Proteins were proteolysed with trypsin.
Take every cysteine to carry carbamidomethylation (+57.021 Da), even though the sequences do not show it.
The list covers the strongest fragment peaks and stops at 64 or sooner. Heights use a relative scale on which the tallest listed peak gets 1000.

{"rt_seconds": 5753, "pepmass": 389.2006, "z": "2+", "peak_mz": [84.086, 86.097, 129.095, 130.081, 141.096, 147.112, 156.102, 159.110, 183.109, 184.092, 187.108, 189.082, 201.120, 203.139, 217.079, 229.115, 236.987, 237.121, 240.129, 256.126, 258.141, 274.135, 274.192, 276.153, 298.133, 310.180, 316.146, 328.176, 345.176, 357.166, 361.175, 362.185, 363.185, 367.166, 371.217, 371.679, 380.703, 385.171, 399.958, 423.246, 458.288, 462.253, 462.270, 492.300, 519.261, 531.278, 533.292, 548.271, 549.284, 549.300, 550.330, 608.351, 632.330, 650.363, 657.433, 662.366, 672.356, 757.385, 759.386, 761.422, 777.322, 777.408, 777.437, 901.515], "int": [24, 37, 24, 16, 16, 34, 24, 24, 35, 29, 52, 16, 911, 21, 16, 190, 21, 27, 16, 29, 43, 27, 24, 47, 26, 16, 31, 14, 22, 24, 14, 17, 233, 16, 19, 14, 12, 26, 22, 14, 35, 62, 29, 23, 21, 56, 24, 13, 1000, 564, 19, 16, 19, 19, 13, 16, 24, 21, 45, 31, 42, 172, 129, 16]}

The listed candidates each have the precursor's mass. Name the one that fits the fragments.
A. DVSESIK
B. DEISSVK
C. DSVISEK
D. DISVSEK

DISVSEK, labeled D. b and y ion matches: 2 for A, 2 for B, 4 for C and 8 for D.

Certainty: 99%
Peaks accounted for: {"147.112": "y1", "276.153": "y2", "363.185": "y3", "462.253": "y4", "549.284": "y5", "662.366": "y6", "229.115": "b2", "316.146": "b3", "258.141": "y2-H2O", "345.176": "y3-H2O", "531.278": "y5-H2O", "201.120": "a2", "159.110": "int. SV-CO", "187.108": "int. SV", "217.079": "int. SE", "256.126": "int. SVS-H2O", "274.135": "int. SVS", "86.097": "immonium L/I"}